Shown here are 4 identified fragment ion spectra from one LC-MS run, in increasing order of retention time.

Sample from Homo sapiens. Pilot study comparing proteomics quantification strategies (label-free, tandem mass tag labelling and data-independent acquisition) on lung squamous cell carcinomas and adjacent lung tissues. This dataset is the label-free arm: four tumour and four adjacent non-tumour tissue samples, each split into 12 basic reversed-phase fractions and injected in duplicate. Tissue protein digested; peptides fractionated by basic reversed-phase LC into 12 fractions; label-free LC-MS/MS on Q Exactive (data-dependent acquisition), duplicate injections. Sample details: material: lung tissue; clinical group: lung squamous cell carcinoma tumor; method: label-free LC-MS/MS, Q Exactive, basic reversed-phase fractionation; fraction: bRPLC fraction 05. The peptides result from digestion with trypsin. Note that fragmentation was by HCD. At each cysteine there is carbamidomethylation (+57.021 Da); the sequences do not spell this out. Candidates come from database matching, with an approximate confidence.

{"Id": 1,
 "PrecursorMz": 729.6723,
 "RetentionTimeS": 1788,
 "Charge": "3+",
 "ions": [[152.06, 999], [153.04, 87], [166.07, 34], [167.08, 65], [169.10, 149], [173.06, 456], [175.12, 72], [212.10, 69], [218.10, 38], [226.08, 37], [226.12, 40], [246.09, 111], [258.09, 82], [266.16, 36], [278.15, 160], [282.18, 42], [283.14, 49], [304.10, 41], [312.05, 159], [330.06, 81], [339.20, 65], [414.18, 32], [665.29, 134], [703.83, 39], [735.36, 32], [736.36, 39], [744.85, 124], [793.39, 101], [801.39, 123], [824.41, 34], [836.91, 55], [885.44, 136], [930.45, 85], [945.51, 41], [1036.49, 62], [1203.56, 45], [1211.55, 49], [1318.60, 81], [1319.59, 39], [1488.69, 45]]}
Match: (carb)-EMNPALGIDCLHKGTNDMK
How sure: 0.99
Alternatives: none in contention
Peak annotations: b1 = 173.06, y2 = 278.15, y16++ = 885.44, y6 = 665.29, y13++ = 744.85, y14++ = 801.39, y7 = 793.39, y8 = 930.45, PALG internal = 339.20, y15++ = 836.91, NPA internal = 283.14, y10 = 1203.56, y13 = 1488.69, PAL internal = 282.18, b2 = 304.10, MNPA internal = 414.18

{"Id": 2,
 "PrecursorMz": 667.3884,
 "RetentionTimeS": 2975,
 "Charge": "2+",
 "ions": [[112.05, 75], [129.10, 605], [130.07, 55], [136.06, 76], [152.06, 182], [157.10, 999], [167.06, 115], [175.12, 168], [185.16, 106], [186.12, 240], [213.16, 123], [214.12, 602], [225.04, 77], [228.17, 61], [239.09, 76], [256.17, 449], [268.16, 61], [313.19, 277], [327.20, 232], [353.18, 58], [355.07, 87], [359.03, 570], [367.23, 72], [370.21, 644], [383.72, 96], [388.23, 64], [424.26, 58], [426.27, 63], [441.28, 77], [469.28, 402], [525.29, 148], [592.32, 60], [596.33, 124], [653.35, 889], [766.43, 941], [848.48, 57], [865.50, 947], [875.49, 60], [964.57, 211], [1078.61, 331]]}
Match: (carb)-LVNVVLGAHNVR
How sure: 0.99
Alternatives: none in contention
Peak annotations: b1 = 157.10, y8 = 865.50, y7 = 766.43, y6 = 653.35, b3 = 370.21, a1 = 129.10, VN internal = 214.12, b2 = 256.17, b4 = 469.28, y10 = 1078.61, VNV internal = 313.19, VN-CO internal = 186.12, y9 = 964.57, y1 = 175.12, y4 = 525.29, y5 = 596.33, VL internal = 213.16, VL-CO internal = 185.16, y7++ = 383.72, a4 = 441.28, y3 = 388.23, NVVL internal = 426.27, a2 = 228.17, b3-NH3 = 353.18, y8-NH3 = 848.48

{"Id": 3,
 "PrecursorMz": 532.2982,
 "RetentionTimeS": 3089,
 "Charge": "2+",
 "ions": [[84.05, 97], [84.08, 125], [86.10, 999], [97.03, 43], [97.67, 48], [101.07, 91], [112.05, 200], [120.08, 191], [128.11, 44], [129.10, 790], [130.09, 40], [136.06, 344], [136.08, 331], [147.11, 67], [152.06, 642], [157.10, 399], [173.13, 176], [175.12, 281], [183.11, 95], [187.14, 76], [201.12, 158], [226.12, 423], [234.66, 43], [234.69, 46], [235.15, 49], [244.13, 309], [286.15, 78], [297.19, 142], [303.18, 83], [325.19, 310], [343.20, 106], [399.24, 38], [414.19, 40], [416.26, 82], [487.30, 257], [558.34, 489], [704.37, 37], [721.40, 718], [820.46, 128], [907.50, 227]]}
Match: (carb)-LSVYAALQR
How sure: 0.99
Alternatives: none in contention
Peak annotations: imm(L/I) = 86.10, a1 = 129.10, y6 = 721.40, y5 = 558.34, b2-H2O = 226.12, b1 = 157.10, imm(Y) = 136.08, b3-H2O = 325.19, b2 = 244.13, y1 = 175.12, y4 = 487.30, y8 = 907.50, y7 = 820.46, b3 = 343.20, imm(Q-NH3) = 84.05, imm(Q) = 101.07, y2 = 303.18, y3 = 416.26, y2-NH3 = 286.15, y3-NH3 = 399.24, y6-NH3 = 704.37

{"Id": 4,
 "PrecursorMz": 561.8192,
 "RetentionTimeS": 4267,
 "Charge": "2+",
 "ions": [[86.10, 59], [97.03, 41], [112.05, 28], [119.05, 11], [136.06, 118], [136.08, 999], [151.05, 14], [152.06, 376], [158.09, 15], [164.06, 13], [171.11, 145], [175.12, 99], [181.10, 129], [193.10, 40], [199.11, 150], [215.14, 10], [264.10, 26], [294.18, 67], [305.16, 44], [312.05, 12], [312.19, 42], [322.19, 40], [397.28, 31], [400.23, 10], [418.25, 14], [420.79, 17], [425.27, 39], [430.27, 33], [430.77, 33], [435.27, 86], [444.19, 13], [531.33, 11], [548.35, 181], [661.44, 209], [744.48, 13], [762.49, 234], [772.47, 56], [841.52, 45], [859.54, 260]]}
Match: (carb)-GYPTLLLFR
How sure: 0.99
Alternatives: none in contention
Peak annotations: imm(Y) = 136.08, y7 = 859.54, y6 = 762.49, y5 = 661.44, y4 = 548.35, PT internal = 199.11, PT-CO internal = 171.11, PT-H2O internal = 181.10, y1 = 175.12, y3 = 435.27, PTL-H2O internal = 294.18, imm(L/I) = 86.10, y7-H2O = 841.52, y2-NH3 = 305.16, PTL internal = 312.19, y2 = 322.19, PTLL internal = 425.27, y7++ 13C = 430.77, y7++ = 430.27, b2 = 264.10, y1-NH3 = 158.09, y3-NH3 = 418.25, y6-H2O = 744.48, b4-H2O = 444.19, y4-NH3 = 531.33, TL internal = 215.14